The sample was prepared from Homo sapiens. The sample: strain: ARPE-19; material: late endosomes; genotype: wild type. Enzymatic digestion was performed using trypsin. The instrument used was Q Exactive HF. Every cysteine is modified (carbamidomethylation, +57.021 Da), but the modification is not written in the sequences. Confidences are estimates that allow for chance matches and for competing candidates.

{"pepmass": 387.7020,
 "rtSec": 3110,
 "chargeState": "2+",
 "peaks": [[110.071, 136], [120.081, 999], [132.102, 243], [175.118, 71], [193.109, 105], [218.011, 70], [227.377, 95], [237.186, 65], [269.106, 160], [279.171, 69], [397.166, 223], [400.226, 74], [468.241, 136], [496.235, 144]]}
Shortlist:
  HMGAVFL, 0.95
Mods: none; Monoisotopic mass: 773.3894 Da; Error: +0.0 ppm; Explained intensity: 81%; Protein: Integrin alpha-3 (ITGA3, P26006); Measured neutral mass: 773.389 Da; Peptide ends: one end was not made by the enzyme
Peaks accounted for:
m/z 120.081: imm F
m/z 132.102: y1
m/z 397.166: b4
m/z 269.106: b2
m/z 496.235: b5
m/z 468.241: a5
m/z 110.071: imm H
m/z 279.171: y2